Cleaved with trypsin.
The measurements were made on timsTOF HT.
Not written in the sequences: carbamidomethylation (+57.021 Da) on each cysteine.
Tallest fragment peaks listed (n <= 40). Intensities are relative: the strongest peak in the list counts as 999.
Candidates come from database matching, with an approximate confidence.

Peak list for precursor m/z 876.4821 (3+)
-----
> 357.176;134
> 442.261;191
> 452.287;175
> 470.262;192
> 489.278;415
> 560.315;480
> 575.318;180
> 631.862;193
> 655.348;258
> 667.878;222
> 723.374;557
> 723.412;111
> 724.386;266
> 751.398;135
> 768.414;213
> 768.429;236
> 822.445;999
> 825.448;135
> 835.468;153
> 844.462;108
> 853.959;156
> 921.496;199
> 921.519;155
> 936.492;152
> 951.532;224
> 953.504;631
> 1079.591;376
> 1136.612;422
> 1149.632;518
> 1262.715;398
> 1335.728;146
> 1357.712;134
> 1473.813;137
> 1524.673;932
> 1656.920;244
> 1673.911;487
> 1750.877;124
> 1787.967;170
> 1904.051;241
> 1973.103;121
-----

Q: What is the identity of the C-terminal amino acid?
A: That is arginine (R).

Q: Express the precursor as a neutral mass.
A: 2626.424 Da, the result of (m/z minus 1.00728) times 3.

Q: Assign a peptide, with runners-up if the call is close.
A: GIDIAGQLGQPVLAASGGTVVYAGSGLR
Match probability: 99%

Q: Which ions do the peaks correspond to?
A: 357.176 internal DIAG; 452.287 internal PVLAA; 470.262 b5; 489.278 y5; 560.315 y6; 655.348 b7; 723.374 y7; 751.398 b8-NH3; 768.429 b8; 822.445 y8; 825.448 b9; 921.496 y20-H2O++; 921.519 y9; 936.492 b10-NH3; 953.504 b10; 1079.591 y11; 1136.612 y12; 1149.632 b12; 1262.715 b13; 1473.813 b16-H2O; 1656.920 y18-H2O; 1787.967 b20-H2O; 1973.103 y21

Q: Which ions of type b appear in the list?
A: b5, b7, b8, b9, b10, b12 and b13.

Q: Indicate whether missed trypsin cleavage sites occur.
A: No missed sites.